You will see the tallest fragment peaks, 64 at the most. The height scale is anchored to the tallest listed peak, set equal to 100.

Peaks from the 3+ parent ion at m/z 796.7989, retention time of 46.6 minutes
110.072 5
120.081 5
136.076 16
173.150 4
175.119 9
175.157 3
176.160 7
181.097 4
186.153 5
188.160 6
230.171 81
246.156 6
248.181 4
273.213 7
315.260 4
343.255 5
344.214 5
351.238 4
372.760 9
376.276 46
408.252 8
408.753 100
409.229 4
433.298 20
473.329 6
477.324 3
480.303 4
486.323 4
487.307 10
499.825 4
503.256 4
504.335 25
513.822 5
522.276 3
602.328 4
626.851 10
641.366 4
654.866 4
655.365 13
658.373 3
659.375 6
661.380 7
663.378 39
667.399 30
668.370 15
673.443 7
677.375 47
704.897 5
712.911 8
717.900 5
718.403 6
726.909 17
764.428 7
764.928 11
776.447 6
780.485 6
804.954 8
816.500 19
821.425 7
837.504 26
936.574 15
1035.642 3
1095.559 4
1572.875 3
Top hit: (+229.16)-NK(+229.16)DPLN(-17.03)ETVVGLYQK(+229.16) (leaning, 75%)
Measured neutral mass: 2387.375 Da
Peak labels:
imm(Y): 136.076
whole tag: 230.171
b1: 344.214
b2(2+): 351.238
y1: 376.276
b3(2+): 408.753
y2-H2O: 486.323
y2-NH3: 487.307
y2: 504.335
b5(2+): 513.822
b7(2+): 626.851
y3: 667.399
b8-H2O(2+): 668.370
b8(2+): 677.375
b9-H2O(2+): 717.900
b9-NH3(2+): 718.403
b9(2+): 726.909
b10(2+): 776.447
y4: 780.485
b11(2+): 804.954
b3: 816.500
y5: 837.504
y6: 936.574
y7: 1035.642
y12: 1572.875

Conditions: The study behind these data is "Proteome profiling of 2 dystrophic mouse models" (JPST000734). This sample is of Mus musculus origin. Sample conditions: strain: C57BL/6 background; material: tibialis anterior muscle; health: mixed: healthy and Duchenne muscular dystrophy models; time: 80 weeks of age; multiplexed genotypes: wild type, mdx, mdx52 (3 mice each); fraction: IEF fraction 44. The proteins were cleaved with trypsin. Fragment spectra were generated by HCD and measured on Q Exactive.